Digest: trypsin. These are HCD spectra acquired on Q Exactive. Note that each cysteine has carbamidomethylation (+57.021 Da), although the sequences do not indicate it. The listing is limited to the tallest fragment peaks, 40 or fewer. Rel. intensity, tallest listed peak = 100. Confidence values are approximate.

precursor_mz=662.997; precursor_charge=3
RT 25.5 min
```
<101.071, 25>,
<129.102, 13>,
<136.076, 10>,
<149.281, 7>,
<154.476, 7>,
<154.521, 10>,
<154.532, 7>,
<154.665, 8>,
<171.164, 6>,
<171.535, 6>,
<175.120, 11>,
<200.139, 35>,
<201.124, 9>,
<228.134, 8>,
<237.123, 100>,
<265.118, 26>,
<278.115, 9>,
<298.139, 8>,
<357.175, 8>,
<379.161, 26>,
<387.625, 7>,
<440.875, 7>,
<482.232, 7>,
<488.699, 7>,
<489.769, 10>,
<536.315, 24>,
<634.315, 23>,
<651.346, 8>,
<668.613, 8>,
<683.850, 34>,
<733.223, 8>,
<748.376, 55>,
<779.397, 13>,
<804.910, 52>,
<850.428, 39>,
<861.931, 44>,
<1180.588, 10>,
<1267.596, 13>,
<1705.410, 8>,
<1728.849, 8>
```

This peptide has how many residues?
The peptide is 17 residues long.

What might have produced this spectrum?
TYNIEVSSDKAQDVYVR
Probability: 0.99
Next best: nothing close

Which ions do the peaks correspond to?
237.12 a2 | 748.38 y13^2+ | 804.91 y14^2+ | 861.93 y15^2+ | 850.43 y7 | 200.14 internal-KA | 683.85 y12^2+ | 379.16 b3 | 265.12 b2 | 101.07 Q immonium | 536.32 y4 | 634.32 y11^2+ | 779.40 y6 | 175.12 y1 | 136.08 Y immonium | 489.77 y8^2+ | 1180.59 y10 | 278.12 internal-YN | 651.35 y5 | 357.18 internal-NIE | 228.13 internal-NI

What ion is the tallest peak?
m/z: 237.123 | Ion: a2 | Description: the first 2 residues (TY), charge 1+, minus CO